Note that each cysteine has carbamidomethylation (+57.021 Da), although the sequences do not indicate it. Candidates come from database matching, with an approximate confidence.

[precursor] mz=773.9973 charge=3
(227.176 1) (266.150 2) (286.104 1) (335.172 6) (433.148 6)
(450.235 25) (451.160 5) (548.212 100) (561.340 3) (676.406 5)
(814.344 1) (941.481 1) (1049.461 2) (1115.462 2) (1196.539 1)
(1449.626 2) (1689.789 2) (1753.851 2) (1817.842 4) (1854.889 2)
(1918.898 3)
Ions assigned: 814.34 = y7+, 1115.46 = y10+ +PGM[+15.9949], 941.48 = b9+, 1689.79 = y15-H3PO4+, 1817.84 = y17-H3PO4+, 1918.90 = y18-H3PO4+, 286.10 = b3-H2O+
Sequence: SSETGAFR[+6.0201]VPS[+79.9663]PGM[+15.9949]EEAGCSR[+6.0201] (fairly confident, 90%)
PTMs: a heavy SILAC label on R8, phosphorylation on S11, oxidation on M14 and a heavy SILAC label on R21 | Monoisotopic mass: 2318.9700 Da | Error: +0.0 ppm | Share of listed intensity explained: 8% | Bond coverage: 3 of 20 | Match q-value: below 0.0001 | Species: Homo sapiens | Stretches of unproven order: S1-V9, P10-S11, P12-M14, E15-R21

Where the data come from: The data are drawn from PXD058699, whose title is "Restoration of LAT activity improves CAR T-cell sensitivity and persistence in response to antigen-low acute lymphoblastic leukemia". The sample was prepared from Homo sapiens. Digestion protease: trypsin. Acquisition was done on Q Exactive HF-X. Charge deconvolution was applied to those fragments whose charge was readable.